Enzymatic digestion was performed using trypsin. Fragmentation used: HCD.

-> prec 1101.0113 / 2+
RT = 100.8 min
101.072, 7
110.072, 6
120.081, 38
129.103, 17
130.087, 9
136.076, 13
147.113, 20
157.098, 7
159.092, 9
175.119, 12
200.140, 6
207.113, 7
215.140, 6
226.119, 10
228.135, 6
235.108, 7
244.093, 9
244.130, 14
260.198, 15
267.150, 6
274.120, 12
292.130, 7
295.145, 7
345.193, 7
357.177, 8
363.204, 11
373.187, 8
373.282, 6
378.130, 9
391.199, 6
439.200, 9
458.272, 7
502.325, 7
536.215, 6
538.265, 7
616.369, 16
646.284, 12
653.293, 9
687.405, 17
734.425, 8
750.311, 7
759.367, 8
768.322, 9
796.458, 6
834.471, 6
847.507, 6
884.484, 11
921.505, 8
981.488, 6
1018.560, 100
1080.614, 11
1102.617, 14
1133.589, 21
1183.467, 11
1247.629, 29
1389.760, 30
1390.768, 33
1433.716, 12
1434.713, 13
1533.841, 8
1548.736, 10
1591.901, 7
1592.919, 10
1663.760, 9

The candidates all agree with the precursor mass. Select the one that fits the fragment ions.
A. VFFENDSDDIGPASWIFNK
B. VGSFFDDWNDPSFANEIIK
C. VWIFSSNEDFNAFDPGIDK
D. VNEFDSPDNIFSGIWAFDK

B: VGSFFDDWNDPSFANEIIK.

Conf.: 99%
Peak identities: y9 at 1018.56; immonium F at 120.08; y11 at 1247.63; y10 at 1133.59; y1 at 147.11; y6 at 687.41; a2 at 129.10; y5 at 616.37; y2 at 260.20; b3 at 244.13; y12 iso1 at 1434.71; internal-GSF-H2O at 274.12; y12 at 1433.72; internal-PSFANE at 646.28; b10 at 1183.47; a4 at 363.20; b3-H2O at 226.12; y13 at 1548.74; internal-FDD at 378.13; y14 at 1663.76; y1-NH3 at 130.09; b7 at 768.32; immonium W at 159.09; internal-NE at 244.09; internal-GSFF at 439.20; b6 at 653.29; internal-NEI at 357.18; b4-H2O at 373.19; y8 at 921.51; internal-GSF at 292.13; b2 at 157.10; internal-FF at 295.15; internal-SF-CO at 207.11; internal-SF at 235.11; b5 at 538.27; b7-H2O at 750.31; y4 at 502.33; y7 at 834.47; internal-FF-CO at 267.15; y3 at 373.28; b4 at 391.20